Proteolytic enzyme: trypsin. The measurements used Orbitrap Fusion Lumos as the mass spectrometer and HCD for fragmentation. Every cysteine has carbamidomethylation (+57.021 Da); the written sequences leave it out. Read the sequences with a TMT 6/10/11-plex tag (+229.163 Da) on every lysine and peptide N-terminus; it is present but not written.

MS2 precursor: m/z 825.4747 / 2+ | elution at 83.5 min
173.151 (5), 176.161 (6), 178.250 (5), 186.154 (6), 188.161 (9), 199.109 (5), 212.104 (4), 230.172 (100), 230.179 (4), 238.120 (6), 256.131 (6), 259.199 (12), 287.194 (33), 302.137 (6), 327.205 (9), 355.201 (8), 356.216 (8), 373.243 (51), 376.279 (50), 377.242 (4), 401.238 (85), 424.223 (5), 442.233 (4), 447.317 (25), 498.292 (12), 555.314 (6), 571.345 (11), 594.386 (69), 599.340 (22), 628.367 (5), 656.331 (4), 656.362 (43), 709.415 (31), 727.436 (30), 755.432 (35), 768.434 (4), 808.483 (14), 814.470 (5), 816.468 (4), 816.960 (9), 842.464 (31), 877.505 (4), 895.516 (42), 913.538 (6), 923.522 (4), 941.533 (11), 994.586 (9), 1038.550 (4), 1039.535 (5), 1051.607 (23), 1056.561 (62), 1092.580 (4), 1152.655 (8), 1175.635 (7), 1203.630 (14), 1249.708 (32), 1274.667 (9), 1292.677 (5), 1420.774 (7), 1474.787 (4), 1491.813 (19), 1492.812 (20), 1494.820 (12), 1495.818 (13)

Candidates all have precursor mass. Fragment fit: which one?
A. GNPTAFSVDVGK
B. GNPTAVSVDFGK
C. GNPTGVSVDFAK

C, that is, GNPTGVSVDFAK.

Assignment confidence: 99%
Ion assignments: 376.28: y1; 447.32: y2; 594.39: y3; 709.42: y4; 808.48: y5; 895.52: y6; 994.59: y7; 1051.61: y8; 1152.66: y9; 1249.71: y10; 287.19: b1; 401.24: b2; 498.29: b3; 599.34: b4; 656.36: b5; 755.43: b6; 842.46: b7; 941.53: b8; 1056.56: b9; 1203.63: b10; 1274.67: b11; 877.51: y6-H2O; 923.52: b8-H2O; 1038.55: b9-H2O; 1039.54: b9-NH3; 259.20: a1; 373.24: a2; 571.35: a4; 628.37: a5; 727.44: a6; 814.47: a7; 913.54: a8; 1175.64: a10; 816.47: precursor-H2O(2+); 816.96: precursor-NH3(2+); 199.11: PT internal; 212.10: NP internal; 238.12: PTG-H2O internal; 256.13: PTG internal; 302.14: SVD internal; 355.20: PTGV internal; 442.23: PTGVS internal; 230.17: intact tag